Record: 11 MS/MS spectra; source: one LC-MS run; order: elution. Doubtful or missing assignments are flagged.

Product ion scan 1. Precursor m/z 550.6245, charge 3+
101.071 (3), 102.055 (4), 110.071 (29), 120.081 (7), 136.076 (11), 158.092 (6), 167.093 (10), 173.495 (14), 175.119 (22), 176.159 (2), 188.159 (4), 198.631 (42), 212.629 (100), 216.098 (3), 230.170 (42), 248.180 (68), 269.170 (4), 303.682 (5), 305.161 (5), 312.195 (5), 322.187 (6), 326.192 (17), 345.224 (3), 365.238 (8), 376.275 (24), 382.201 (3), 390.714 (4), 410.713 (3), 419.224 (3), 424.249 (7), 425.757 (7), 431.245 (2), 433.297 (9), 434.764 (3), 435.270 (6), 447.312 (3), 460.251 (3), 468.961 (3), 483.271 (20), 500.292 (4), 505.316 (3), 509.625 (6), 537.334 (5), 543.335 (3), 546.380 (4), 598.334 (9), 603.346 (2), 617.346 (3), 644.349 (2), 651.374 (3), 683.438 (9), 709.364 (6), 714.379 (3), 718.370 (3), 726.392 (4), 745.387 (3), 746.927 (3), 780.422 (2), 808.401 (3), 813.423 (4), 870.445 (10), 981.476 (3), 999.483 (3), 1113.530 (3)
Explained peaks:
| m/z | ion |
|---|---|
| 175.119 | y1+ |
| 322.187 | y2+ |
| 435.270 | y3+ |
| 598.334 | y4+ |
| 726.392 | y5+ |
| 813.423 | y6+ |
| 870.445 | y7+ |
| 999.483 | y8+ |
| 1113.530 | y9+ |
| 424.249 | b1+ |
| 212.629 | b1++ |
| 537.334 | b2+ |
| 269.170 | b2++ |
| 651.374 | b3+ |
| 326.192 | b3++ |
| 780.422 | b4+ |
| 390.714 | b4++ |
| 419.224 | b5++ |
| 158.092 | y1-NH3+ |
| 305.161 | y2-NH3+ |
| 709.364 | y5-NH3+ |
| 981.476 | y8-H2O+ |
| 382.201 | b4-NH3++ |
| 410.713 | b5-NH3++ |
| 216.098 | int SQ |
| 101.071 | imm Q |
| 102.055 | imm E |
| 110.071 | imm H |
| 120.081 | imm F |
| 136.076 | imm Y |
| 230.170 | whole tag |
Best match: [TMT6plex]-H[Carbamidomethyl]LNEGSQYLFR, high
Calculated monoisotopic mass: 1648.8524 Da | Explained intensity: 54% | Bond coverage: 10 of 10

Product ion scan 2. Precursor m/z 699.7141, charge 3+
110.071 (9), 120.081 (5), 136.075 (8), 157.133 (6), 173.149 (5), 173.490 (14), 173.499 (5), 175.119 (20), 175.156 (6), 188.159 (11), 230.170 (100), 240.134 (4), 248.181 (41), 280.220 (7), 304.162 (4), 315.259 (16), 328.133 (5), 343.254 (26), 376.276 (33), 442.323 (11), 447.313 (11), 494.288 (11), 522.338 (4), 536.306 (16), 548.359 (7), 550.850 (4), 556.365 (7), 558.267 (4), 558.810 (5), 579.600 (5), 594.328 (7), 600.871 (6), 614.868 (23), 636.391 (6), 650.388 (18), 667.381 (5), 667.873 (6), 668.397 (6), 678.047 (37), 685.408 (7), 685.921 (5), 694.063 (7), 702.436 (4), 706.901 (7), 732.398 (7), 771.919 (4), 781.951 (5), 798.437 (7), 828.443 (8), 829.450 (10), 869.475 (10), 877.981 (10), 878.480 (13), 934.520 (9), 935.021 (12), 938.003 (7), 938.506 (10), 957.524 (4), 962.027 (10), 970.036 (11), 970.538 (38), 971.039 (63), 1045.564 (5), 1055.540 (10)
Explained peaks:
| m/z | ion |
|---|---|
| 175.119 | y1+ |
| 732.398 | y7+ |
| 1045.564 | y10+ |
| 828.443 | y8-NH3+ |
| 678.047 | prec-CH4SO+++ |
| 230.170 | whole tag |
| 829.450 | y8-NH3+ isotope |
Best match: [TMT6plex]-K[TMT6plex]MM[Oxidation]ADEALNSGLVSR picked at isotope +1, very low; [TMT6plex]-K[TMT6plex]M[Oxidation]MADEALNSGLVSR picked at isotope +1, very low
These differ only in where the modification sits.

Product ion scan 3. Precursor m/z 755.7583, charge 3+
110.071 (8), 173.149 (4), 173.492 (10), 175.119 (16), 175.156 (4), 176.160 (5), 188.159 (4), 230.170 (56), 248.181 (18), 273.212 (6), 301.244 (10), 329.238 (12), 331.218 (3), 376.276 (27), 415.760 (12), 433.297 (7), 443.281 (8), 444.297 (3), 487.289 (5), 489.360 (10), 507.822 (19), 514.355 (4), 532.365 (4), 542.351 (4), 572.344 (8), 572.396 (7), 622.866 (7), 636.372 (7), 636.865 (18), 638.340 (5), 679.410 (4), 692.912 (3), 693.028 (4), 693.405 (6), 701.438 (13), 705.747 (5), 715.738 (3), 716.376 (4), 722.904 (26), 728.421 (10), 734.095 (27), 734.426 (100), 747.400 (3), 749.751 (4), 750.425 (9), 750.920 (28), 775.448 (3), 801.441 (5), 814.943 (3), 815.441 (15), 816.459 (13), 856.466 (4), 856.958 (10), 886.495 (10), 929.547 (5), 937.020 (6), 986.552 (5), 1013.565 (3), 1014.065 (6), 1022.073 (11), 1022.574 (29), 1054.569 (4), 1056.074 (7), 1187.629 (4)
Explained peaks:
| m/z | ion |
|---|---|
| 376.276 | y1+ |
| 489.360 | y2+ |
| 329.238 | b1+ |
| 443.281 | b2+ |
| 542.351 | b3+ |
| 507.822 | b5++ |
| 572.344 | b6++ |
| 636.865 | b7++ |
| 693.405 | b8++ |
| 750.920 | b9++ |
| 815.441 | b10++ |
| 572.396 | y3-CH4SO+ |
| 701.438 | y4-CH4SO+ |
| 929.547 | y6-CH4SO+ |
| 1187.629 | y8-CH4SO+ |
| 301.244 | a1+ |
| 514.355 | a3+ |
| 734.426 | prec-CH4SO+++ |
| 749.751 | prec-H2O+++ |
| 230.170 | whole tag |
Best match: [TMT6plex]-VNVK[TMT6plex]N[Deamidated]EEIDEM[Oxidation]IK[TMT6plex], very high
Calculated monoisotopic mass: 2264.2542 Da | Explained intensity: 51% | Bond coverage: 11 of 12

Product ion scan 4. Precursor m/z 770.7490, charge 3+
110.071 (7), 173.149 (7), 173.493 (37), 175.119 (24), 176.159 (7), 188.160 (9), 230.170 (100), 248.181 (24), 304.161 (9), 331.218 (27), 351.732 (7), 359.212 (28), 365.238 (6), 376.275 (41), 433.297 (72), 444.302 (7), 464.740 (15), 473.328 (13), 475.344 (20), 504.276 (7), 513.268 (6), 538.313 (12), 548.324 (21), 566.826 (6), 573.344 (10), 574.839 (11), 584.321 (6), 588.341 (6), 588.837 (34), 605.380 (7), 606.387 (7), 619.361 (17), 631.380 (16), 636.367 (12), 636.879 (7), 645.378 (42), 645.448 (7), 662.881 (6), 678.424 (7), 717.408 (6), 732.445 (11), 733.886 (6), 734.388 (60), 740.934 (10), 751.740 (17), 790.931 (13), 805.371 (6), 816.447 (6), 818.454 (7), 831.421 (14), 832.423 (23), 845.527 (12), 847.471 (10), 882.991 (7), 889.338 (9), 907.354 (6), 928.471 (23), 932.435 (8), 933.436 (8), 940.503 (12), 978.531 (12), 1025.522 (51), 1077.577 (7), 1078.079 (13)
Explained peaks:
| m/z | ion |
|---|---|
| 376.275 | y1+ |
| 847.471 | y13++ |
| 978.531 | y15++ |
| 831.421 | b7+ |
| 928.471 | b8+ |
| 1025.522 | b9+ |
| 110.071 | imm H |
| 230.170 | whole tag |
Best match: EPQVYTLPPHAEELSRSK[TMT6plex], very low

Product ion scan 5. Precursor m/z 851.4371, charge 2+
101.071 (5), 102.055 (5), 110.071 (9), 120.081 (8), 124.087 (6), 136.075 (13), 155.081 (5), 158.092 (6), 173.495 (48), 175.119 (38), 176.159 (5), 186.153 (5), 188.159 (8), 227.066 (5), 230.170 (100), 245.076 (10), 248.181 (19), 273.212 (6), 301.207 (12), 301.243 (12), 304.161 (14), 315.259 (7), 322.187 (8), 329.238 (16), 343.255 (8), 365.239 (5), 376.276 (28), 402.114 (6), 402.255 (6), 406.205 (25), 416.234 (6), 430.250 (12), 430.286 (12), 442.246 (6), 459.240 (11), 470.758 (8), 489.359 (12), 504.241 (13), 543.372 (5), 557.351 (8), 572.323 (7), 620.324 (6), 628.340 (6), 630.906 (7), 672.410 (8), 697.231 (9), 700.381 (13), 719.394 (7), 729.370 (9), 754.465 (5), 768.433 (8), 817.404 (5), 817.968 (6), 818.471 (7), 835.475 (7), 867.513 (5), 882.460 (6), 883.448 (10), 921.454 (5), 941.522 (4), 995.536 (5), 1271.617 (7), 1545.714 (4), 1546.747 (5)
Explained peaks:
| m/z | ion |
|---|---|
| 175.119 | y1+ |
| 406.205 | y4+ |
| 416.234 | b2+ |
| 620.324 | b4+ |
| 719.394 | b5+ |
| 882.460 | b6+ |
| 995.536 | b7+ |
| 158.092 | y1-NH3+ |
| 102.055 | imm E |
| 120.081 | imm F |
| 136.075 | imm Y |
| 230.170 | whole tag |
Best match: [TMT6plex]-GEFGVYLVSDGSSR, moderate

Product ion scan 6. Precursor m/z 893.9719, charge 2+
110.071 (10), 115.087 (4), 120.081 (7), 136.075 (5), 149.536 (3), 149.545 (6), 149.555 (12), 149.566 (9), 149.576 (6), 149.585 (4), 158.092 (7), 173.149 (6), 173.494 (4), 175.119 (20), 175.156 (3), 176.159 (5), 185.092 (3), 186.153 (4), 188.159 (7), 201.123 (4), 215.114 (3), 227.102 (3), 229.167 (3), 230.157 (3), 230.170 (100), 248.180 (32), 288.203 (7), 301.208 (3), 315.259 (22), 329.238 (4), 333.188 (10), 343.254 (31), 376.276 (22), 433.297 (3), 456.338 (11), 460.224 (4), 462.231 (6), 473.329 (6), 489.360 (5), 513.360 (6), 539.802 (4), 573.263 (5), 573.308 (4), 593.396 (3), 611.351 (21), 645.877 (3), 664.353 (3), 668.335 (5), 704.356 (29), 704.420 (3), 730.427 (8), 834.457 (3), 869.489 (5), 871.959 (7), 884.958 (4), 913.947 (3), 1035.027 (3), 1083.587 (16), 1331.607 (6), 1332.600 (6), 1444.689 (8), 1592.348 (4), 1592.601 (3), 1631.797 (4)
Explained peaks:
| m/z | ion |
|---|---|
| 175.119 | y1+ |
| 333.188 | y3+ |
| 462.231 | y4+ |
| 704.356 | y6+ |
| 1331.607 | y13+ |
| 1444.689 | y14+ |
| 343.254 | b1+ |
| 456.338 | b2+ |
| 513.360 | b3+ |
| 869.489 | b7+ |
| 1083.587 | b9+ |
| 158.092 | y1-NH3+ |
| 215.114 | y2-NH3+ |
| 573.263 | y5-H2O+ |
| 315.259 | a1+ |
| 230.170 | whole tag |
| 1332.600 | y13+ isotope |
Best match: [TMT6plex]-ILGAD[Dehydrated]TSVDLEETGR, low; [TMT6plex]-ILGADTSVD[Dehydrated]LEETGR, very low
These differ only in where the modification sits.

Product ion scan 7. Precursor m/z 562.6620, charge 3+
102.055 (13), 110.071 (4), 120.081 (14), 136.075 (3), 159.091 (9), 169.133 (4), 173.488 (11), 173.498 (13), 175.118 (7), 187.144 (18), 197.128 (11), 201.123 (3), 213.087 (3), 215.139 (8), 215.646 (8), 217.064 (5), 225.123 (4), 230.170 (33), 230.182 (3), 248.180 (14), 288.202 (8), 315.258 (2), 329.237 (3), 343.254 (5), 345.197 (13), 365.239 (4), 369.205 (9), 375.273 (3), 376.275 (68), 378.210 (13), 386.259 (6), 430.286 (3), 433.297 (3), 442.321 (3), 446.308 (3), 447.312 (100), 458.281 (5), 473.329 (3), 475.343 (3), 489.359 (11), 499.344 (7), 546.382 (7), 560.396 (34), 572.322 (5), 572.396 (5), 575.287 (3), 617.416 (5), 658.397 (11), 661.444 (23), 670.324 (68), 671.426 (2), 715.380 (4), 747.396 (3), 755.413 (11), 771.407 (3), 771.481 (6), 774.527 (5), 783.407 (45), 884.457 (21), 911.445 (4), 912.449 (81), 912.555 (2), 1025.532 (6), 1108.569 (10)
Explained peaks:
| m/z | ion |
|---|---|
| 376.275 | y1+ |
| 447.312 | y2+ |
| 560.396 | y3+ |
| 661.444 | y4+ |
| 774.527 | y5+ |
| 345.197 | b1+ |
| 458.281 | b2+ |
| 670.324 | b4+ |
| 783.407 | b5+ |
| 912.449 | b6+ |
| 1025.532 | b7+ |
| 215.646 | y2-NH3++ |
| 1108.569 | b8-H2O+ |
| 430.286 | a2+ |
| 755.413 | a5+ |
| 884.457 | a6+ |
| 187.144 | int LT-CO |
| 197.128 | int LT-H2O |
| 215.139 | int LT |
| 102.055 | imm E |
| 230.170 | whole tag |
Best match: [TMT6plex]-DID[Dehydrated]DLELTLAK[TMT6plex], low; [TMT6plex]-DIDD[Dehydrated]LELTLAK[TMT6plex], low
These differ only in where the modification sits.

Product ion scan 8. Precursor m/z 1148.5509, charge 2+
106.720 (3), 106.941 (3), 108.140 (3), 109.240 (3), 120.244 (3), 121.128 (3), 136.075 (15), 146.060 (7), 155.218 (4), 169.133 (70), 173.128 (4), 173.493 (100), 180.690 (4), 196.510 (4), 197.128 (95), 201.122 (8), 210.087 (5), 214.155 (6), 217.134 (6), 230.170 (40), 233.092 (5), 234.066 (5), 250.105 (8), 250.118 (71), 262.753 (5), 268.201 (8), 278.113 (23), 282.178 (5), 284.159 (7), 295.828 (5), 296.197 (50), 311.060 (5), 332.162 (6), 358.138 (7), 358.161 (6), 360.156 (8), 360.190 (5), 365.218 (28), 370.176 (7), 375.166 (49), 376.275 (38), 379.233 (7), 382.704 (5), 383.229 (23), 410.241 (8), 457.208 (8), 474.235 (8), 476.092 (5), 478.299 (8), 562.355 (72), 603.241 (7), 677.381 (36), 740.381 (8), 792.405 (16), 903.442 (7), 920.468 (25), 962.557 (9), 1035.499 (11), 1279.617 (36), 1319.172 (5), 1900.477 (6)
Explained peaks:
| m/z | ion |
|---|---|
| 376.275 | y1+ |
| 562.355 | y2+ |
| 677.381 | y3+ |
| 792.405 | y4+ |
| 920.468 | y5+ |
| 1035.499 | y6+ |
| 1279.617 | y8+ |
| 278.113 | b2+ |
| 375.166 | b3+ |
| 474.235 | b4+ |
| 903.442 | y5-NH3+ |
| 358.138 | b3-NH3+ |
| 457.208 | b4-NH3+ |
| 250.118 | a2+ |
| 169.133 | int PV-CO |
| 173.128 | int SI-CO |
| 197.128 | int PV |
| 201.122 | int SI |
| 296.197 | int PVV |
| 358.161 | int IED |
| 360.156 | int DPF |
| 360.190 | int YPV |
| 383.229 | int PVVS |
| 603.241 | int PFDQD |
| 136.075 | imm Y |
| 230.170 | whole tag |
Best match: NYPVVSIEDPFDQDDWK[TMT6plex], very high
Calculated monoisotopic mass: 2295.0898 Da | Explained intensity: 71% | Bond coverage: 10 of 16

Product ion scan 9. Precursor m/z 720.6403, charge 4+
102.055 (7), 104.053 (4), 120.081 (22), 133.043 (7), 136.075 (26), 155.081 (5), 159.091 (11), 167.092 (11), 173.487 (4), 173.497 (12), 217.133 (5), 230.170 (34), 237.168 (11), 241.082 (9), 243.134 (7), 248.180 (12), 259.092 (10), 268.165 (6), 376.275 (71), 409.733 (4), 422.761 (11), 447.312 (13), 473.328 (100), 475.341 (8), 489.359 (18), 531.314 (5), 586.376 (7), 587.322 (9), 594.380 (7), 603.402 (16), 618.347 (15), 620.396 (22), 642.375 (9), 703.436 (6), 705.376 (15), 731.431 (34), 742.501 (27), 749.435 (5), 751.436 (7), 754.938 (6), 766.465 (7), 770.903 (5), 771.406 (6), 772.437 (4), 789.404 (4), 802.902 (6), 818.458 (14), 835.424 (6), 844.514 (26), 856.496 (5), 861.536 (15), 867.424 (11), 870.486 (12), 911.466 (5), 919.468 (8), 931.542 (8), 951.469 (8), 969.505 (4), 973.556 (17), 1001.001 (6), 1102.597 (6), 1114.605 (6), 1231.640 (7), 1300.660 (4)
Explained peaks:
| m/z | ion |
|---|---|
| 376.275 | y1+ |
| 489.359 | y2+ |
| 603.402 | y3+ |
| 766.465 | y4+ |
| 587.322 | b3+ |
| 789.404 | b5+ |
| 802.902 | b11++ |
| 867.424 | b12++ |
| 951.469 | b14++ |
| 1001.001 | b15++ |
| 586.376 | y3-NH3+ |
| 749.435 | y4-NH3+ |
| 856.496 | y12-H2O++ |
| 268.165 | int PAV |
| 102.055 | imm E |
| 104.053 | imm M |
| 120.081 | imm F |
| 136.075 | imm Y |
| 230.170 | whole tag |
Best match: [TMT6plex]-IEDMAM[Oxidation]LTFLH[Carbamidomethyl]EPAVLYNLK[TMT6plex], low; [TMT6plex]-IEDM[Oxidation]AMLTFLH[Carbamidomethyl]EPAVLYNLK[TMT6plex], very low
These differ only in where the modification sits.

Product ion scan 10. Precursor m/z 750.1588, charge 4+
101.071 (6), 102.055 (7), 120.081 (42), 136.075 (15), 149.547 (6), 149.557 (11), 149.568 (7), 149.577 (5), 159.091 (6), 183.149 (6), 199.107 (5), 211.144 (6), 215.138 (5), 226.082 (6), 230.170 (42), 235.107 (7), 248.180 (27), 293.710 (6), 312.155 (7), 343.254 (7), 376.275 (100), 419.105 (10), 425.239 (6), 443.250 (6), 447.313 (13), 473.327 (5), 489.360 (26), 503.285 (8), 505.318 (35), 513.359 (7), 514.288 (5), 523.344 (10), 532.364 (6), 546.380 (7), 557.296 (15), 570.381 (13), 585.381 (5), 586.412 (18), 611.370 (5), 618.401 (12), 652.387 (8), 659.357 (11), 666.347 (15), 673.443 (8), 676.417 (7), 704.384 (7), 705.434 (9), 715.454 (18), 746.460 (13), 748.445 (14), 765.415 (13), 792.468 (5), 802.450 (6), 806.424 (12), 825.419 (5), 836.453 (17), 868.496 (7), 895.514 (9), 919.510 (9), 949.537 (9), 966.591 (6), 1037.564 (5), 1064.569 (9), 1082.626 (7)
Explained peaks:
| m/z | ion |
|---|---|
| 376.275 | y1+ |
| 489.360 | y2+ |
| 586.412 | y3+ |
| 293.710 | y3++ |
| 673.443 | y4+ |
| 659.357 | b4+ |
| 806.424 | b5+ |
| 919.510 | b6+ |
| 101.071 | imm Q |
| 102.055 | imm E |
| 120.081 | imm F |
| 230.170 | whole tag |
Best match: [TMT6plex]-ESVNFLGSQQNMLLTPTSFSPLK[TMT6plex] picked at isotope +1, high
Calculated monoisotopic mass: 2995.6094 Da | Explained intensity: 37% | Bond coverage: 7 of 22

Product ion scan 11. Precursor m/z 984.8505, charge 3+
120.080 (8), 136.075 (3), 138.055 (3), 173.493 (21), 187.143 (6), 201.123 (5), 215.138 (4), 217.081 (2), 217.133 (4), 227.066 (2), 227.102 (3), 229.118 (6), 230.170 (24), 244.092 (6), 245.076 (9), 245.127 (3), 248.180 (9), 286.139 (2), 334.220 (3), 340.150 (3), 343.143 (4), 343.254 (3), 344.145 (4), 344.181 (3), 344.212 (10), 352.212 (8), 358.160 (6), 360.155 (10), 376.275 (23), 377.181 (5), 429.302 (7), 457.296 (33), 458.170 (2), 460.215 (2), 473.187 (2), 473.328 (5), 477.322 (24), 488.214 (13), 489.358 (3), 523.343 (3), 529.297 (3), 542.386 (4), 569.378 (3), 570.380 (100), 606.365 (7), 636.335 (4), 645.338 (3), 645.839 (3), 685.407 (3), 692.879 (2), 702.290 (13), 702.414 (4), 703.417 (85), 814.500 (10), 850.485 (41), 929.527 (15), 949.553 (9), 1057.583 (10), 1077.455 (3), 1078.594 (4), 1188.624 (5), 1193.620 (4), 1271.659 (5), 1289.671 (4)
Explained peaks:
| m/z | ion |
|---|---|
| 376.275 | y1+ |
| 477.322 | y2+ |
| 606.365 | y3+ |
| 703.417 | y4+ |
| 352.212 | y4++ |
| 850.485 | y5+ |
| 949.553 | y6+ |
| 1078.594 | y7+ |
| 1193.620 | y8+ |
| 344.212 | b1+ |
| 457.296 | b2+ |
| 570.380 | b3+ |
| 814.500 | b5+ |
| 929.527 | b6+ |
| 1057.583 | b7+ |
| 1188.624 | b8+ |
| 1289.671 | b9+ |
| 685.407 | y4-H2O+ |
| 645.338 | y9-NH3++ |
| 1271.659 | b9-H2O+ |
| 429.302 | a2+ |
| 542.386 | a3+ |
| 187.143 | int TI-CO |
| 201.123 | int DL-CO |
| 215.138 | int TI |
| 217.081 | int ED-CO |
| 217.133 | int PF-CO |
| 227.066 | int ED-H2O |
| 227.102 | int PE |
| 229.118 | int DL |
| 244.092 | int DQ |
| 245.076 | int ED |
| 245.127 | int PF |
| 340.150 | int IED-H2O |
| 344.145 | int DLN[Deamidated] |
| 344.181 | int TIE |
| 358.160 | int IED |
| 360.155 | int PFD |
| 473.187 | int EDLN[Deamidated] |
| 488.214 | int PFDQ |
| 120.080 | imm F |
| 230.170 | whole tag |
| 645.839 | y9-NH3++ isotope |
Best match: [TMT6plex]-NIIPFDQMTIEDLN[Deamidated]EVFPETK[TMT6plex], high; [TMT6plex]-NIIPFDQMTIEDLNEVFPETK[TMT6plex] picked at isotope +1, very low
Either deamidation, or the instrument picked a heavier isotope.
Calculated monoisotopic mass: 2951.5244 Da | Explained intensity: 84% | Bond coverage: 16 of 20

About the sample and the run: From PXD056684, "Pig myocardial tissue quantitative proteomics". The sample originates from Sus scrofa domesticus. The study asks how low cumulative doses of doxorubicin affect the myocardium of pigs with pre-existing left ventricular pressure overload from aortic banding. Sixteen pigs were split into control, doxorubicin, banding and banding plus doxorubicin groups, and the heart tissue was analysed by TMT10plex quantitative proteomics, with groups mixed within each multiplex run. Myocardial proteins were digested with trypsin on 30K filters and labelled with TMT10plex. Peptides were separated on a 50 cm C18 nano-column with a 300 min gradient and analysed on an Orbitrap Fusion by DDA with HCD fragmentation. The digesting enzyme was trypsin. The mass spectrometer used was Orbitrap Fusion, with HCD as the fragmentation method.